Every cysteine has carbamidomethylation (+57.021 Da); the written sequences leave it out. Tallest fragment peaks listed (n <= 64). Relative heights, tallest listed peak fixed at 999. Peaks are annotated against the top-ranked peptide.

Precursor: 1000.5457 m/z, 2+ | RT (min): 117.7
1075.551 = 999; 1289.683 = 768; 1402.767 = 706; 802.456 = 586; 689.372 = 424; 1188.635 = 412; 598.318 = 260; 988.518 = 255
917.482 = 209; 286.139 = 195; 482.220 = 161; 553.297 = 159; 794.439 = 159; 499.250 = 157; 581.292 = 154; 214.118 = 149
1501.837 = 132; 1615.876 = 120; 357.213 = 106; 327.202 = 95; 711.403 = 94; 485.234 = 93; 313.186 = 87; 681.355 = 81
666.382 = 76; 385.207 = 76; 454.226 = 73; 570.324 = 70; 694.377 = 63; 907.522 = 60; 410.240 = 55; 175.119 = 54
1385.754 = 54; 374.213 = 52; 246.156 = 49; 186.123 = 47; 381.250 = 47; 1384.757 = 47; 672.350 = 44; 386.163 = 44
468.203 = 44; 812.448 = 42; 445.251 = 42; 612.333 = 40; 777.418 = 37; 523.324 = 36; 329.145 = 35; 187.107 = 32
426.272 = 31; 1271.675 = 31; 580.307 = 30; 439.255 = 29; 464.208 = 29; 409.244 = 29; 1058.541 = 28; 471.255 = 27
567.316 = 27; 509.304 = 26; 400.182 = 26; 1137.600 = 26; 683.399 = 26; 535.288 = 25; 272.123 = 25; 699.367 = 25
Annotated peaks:
1075.551  y10
1289.683  y12
1402.767  y13
802.456  y7
689.372  y6
1188.635  y11
598.318  b6
988.518  y9
917.482  y8
286.139  b3
482.220  b5-NH3
794.439  b8-H2O
499.250  b5
581.292  b6-NH3
214.118  VN internal
1501.837  y14
1615.876  y15
357.213  a4
327.202  NVL internal
711.403  b7
313.186  VNV internal
385.207  b4
570.324  a6
694.377  b7-NH3
907.522  b9-H2O
175.119  y1
1385.754  y13-H2O isotope
374.213  y3
246.156  y2
186.123  VN-CO internal
1384.757  y13-H2O
672.350  y6-NH3
386.163  GDVN internal
812.448  b8
445.251  y4
329.145  DVN internal
426.272  VNVL internal
1271.675  y12-H2O
580.307  b6-H2O
471.255  a5
272.123  GDV internal
Sequences that fit:
* LGDVNVLTISADLPFAQAR, probability 99%
Molecular formula: C89H146N24O28 | Calculated mass: 1999.0738 Da | Precursor error: +1.5 ppm | Matched intensity: 87% | Protein: Thiol peroxidase (tpx, A0ABM5M002) | Neutral mass: 1999.077 Da | Stretches of unproven order: L1-D3, P14-F15

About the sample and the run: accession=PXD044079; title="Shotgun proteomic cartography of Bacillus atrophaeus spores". The analysed material came from Bacillus atrophaeus ATCC 9372. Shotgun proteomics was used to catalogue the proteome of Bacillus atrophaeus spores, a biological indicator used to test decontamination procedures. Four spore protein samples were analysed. Digestion: trypsin. Measurements were performed with Q Exactive HF as the instrument.